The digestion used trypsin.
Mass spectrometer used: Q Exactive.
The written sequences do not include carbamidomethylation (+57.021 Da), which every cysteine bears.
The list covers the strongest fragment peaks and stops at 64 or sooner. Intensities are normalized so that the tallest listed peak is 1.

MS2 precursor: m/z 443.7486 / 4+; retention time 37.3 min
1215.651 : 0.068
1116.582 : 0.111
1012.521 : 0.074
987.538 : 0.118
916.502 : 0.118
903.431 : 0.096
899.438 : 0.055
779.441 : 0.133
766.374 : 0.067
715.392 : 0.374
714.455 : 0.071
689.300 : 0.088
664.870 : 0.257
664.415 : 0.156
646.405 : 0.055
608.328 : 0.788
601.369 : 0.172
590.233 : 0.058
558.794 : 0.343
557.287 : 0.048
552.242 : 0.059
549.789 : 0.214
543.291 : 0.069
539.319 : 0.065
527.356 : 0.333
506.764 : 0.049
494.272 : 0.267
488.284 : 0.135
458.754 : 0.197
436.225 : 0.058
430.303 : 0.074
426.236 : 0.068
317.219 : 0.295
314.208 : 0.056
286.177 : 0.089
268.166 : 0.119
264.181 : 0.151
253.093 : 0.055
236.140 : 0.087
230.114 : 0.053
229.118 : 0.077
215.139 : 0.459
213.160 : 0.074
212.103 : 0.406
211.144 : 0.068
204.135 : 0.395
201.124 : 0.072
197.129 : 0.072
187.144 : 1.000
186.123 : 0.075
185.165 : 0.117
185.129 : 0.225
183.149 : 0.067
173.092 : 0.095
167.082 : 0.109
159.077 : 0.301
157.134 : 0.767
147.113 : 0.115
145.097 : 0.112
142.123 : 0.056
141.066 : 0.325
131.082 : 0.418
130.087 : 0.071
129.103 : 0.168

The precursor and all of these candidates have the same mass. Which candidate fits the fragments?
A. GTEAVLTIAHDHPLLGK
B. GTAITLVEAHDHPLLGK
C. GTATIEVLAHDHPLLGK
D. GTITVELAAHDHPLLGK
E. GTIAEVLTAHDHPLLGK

Answer: B

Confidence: 99%
Peak assignments:
187.144	IT-28 internal
608.328	y11^2
157.134	AI-28 internal
215.139	IT internal
131.082	a2
212.103	b3-18
204.135	y2
715.392	y13^2
558.794	y10^2
527.356	y5
141.066	b2-18
159.077	b2
317.219	y3
494.272	y9^2
664.870	y12^2
185.129	AI internal
549.789	y10-18^2
458.754	y8^2
129.103	y1-18
664.415	y6
264.181	y5^2
779.441	y7
916.502	y8
987.538	y9
185.165	LV-28 internal
147.113	y1
1116.582	y10
229.118	VE internal
186.123	y2-18
213.160	LV internal
430.303	y4
201.124	VE-28 internal
197.129	IT-18 internal
130.087	y1-17
1215.651	y11
426.236	b5-18
211.144	PL internal
183.149	PL-28 internal
539.319	b6-18
314.208	TLV internal
253.093	HD internal
230.114	b3
Further peaks fit a co-eluting peptide: ATILAEIR, 2+, precursor 443.77. Ions: b2 173.092, b3 286.177, y4 488.284, y5 601.369, y6 714.455